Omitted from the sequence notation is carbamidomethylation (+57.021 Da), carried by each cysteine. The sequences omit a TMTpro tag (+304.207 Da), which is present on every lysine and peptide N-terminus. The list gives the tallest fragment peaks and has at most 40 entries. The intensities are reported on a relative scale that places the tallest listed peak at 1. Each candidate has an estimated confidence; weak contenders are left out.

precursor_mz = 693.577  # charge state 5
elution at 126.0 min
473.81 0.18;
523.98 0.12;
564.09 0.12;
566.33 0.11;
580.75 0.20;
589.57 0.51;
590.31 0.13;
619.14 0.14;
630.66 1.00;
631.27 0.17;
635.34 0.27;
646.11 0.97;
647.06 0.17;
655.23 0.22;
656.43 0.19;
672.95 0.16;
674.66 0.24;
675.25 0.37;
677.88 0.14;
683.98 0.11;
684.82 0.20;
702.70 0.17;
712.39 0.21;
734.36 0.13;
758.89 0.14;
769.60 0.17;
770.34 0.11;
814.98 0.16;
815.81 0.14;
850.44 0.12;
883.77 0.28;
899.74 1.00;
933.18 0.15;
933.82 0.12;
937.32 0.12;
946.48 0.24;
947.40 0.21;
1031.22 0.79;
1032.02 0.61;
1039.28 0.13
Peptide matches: {"AAHANPPTLLLPVVHMLEGHDPDDLAFLR": 0.90}
Chemical formula: C151[13C]7H248N40[15N]2O43S | Calculated monoisotopic mass: 3462.8407 Da | Share of listed intensity explained: 37% | Source protein: Mannosyl-oligosaccharide glucosidase (Mogs, Q80UM7) | Protein positions: 504-532 | Observed mass: 3462.849 Da | Order not shown by the fragments: A1-A4, P6-L10, P12-V13, M16-D21, P22-D23, D24-R29
Labelled peaks: 646.11 = b(10)++ | 1031.22 = y(18)++ | 589.57 = b(9)++ or y(15)+++ | 883.77 = y(15)++ | 946.48 = y(8)+ | 655.23 = b(4)+ | 769.60 = b(5)+ | 702.70 = b(11)++ | 814.98 = y(14)++ | 933.18 = y(16)++ | 734.36 = y(6)+ | 937.32 = y(25)+++ | 566.33 = b(3)-H2O+

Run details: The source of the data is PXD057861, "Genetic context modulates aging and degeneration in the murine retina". Sample origin: Mus musculus. Experimental condition: material: retina; mixed conditions: nine mouse strains at 4, 12 and 18 months, both sexes, plus pooled carrier channel. Protease used: trypsin. Fragmentation by CID; spectra measured on Orbitrap Eclipse. Low-resolution MS/MS; allow 0.5 m/z on fragment masses.